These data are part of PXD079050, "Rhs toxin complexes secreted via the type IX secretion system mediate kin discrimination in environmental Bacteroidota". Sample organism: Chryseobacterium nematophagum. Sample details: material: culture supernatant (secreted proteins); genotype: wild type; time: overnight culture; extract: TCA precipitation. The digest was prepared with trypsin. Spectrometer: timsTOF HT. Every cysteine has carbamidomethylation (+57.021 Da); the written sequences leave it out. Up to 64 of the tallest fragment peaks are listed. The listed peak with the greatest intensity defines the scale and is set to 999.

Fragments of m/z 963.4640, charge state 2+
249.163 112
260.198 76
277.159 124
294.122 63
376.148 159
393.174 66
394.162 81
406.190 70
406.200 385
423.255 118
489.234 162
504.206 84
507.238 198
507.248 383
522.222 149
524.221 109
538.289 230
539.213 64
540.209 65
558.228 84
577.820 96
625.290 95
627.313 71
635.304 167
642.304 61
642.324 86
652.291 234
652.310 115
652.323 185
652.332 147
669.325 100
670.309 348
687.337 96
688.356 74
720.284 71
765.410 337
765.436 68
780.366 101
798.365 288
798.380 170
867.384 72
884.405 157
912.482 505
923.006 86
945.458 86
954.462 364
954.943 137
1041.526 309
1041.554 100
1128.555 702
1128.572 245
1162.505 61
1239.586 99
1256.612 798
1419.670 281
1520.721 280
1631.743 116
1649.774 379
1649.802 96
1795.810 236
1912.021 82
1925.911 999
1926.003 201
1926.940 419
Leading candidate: LYETYQSEFLNDYLK
Probability: 99%
Formula: C90H128N18O29; Mass error: +2.1 ppm; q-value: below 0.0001
Annotated peaks: prec (1925.911), y10 (1256.612), y9 (1128.555), y7 (912.482), b3 (406.200), b4 (507.248), y13 (1649.774), prec-18^2 (954.462), b5 (670.309), y6 (765.410), y8 (1041.526), b6 (798.365), y11 (1419.670), y12 (1520.721), y14-17 (1795.810), b5-18 (652.291), y4 (538.289), y5-17 (635.304), b4-18 (489.234), int(YET-18) (376.148), int(ETYQ) (522.222), y5 (652.332), prec-17^2 (954.943), b2 (277.159), y3 (423.255), y13-18 (1631.743), a2 (249.163), b6-18 (780.366), y10-17 (1239.586), int(YET) (394.162), y2 (260.198), b7-18 (867.384), int(TYQ) (393.174)